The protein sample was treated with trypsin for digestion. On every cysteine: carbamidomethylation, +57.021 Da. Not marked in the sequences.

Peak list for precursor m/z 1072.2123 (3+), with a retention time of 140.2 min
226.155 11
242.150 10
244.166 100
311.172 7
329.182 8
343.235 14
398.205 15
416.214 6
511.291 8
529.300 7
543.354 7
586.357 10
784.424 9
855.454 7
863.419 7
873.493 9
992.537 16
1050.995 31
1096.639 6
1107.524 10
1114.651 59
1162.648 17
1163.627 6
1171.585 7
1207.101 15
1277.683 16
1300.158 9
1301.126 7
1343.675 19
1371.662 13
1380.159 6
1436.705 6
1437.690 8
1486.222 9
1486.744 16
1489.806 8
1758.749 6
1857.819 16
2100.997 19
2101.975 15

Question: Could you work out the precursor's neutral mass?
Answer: It comes to 3213.615 Da, via (m/z − 1.00728) × 3.

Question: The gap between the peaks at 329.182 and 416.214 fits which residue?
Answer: Gap: 87.032 | Match: serine (S) | Residue mass: 87.032

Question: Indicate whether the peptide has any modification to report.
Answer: No.

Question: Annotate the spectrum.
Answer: [(244.166, "y2+ +PK"), (343.235, "y3+ +V"), (543.354, "y5+ +SI"), (992.537, "y9+"), (1162.648, "y11+ +GI"), (1277.683, "y12+ +D"), (863.419, "y15++ +CCK"), (2100.997, "y18+ +PYD"), (1050.995, "y18++"), (1107.524, "y19++ +I"), (1171.585, "y20++ +K"), (1207.101, "y21++ +A"), (1300.158, "y23++ +SV"), (1343.675, "y24++ +S"), (242.150, "b3+ +GAL"), (329.182, "b4+ +S"), (416.214, "b5+ +S"), (529.300, "b6+ +L"), (1114.651, "b12+"), (1489.806, "b15+ +PYD"), (1380.159, "b26++"), (1436.705, "b27++ +I"), (1486.222, "b28++ +V"), (226.155, "y2-H2O+"), (311.172, "b4-H2O+"), (398.205, "b5-H2O+"), (511.291, "b6-H2O+"), (784.424, "b9-H2O+"), (855.454, "b10-H2O+"), (1096.639, "b12-H2O+"), (1371.662, "b26-NH3++")]

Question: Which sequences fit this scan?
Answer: GALSSLSSVAKIPYDCCKDGISNTFSIVPK
Match confidence: confident

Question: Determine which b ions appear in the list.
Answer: b3, b4, b5, b6, b12, b15, b26, b27 and b28.

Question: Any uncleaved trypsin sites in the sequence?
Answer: The missed-cleavage count is 2, with no cut after K11 and K18.